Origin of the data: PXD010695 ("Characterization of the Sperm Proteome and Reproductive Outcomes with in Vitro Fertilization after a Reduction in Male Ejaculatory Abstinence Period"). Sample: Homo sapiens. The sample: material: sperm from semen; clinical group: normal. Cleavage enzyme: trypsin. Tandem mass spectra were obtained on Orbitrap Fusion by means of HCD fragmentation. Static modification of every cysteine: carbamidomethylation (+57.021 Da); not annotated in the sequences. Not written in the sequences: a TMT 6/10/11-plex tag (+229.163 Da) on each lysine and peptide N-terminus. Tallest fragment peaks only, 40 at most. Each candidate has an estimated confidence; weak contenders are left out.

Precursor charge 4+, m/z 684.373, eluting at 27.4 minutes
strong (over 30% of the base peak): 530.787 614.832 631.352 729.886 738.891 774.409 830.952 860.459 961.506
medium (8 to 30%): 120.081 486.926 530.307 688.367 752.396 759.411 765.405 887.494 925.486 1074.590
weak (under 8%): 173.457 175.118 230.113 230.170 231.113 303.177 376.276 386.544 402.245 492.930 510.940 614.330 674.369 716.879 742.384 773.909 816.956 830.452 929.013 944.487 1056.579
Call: NEDKDPAFTALLTTQTQVQR
Conf.: 0.99
Modifications: only the fixed ones; Elemental formula: C113[13C]8H198N30[15N]2O39; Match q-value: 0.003; Observed mass: 2733.463 Da; Specificity: one end was not made by the enzyme; Stretches of unproven order: N1-D5, P6-A7
Fragment annotation: 120.081 [immonium F] | 175.118 [y1] | 230.113 [TQ internal] | 230.170 [intact tag] | 303.177 [y2] | 402.245 [y3] | 530.307 [y4] | 530.787 [b5^2] | 614.330 [y5-17] | 614.832 [b7^2] | 631.352 [y5] | 688.367 [b8^2] | 729.886 [b9-18^2] | 738.891 [b9^2] | 742.384 [y6-17] | 759.411 [y6] | 765.405 [b10-18^2] | 774.409 [b10^2] | 830.952 [b11^2] | 860.459 [y7] | 887.494 [b12^2] | 929.013 [b13-18^2] | 944.487 [y8-17] | 961.506 [y8] | 1056.579 [y9-18] | 1074.590 [y9]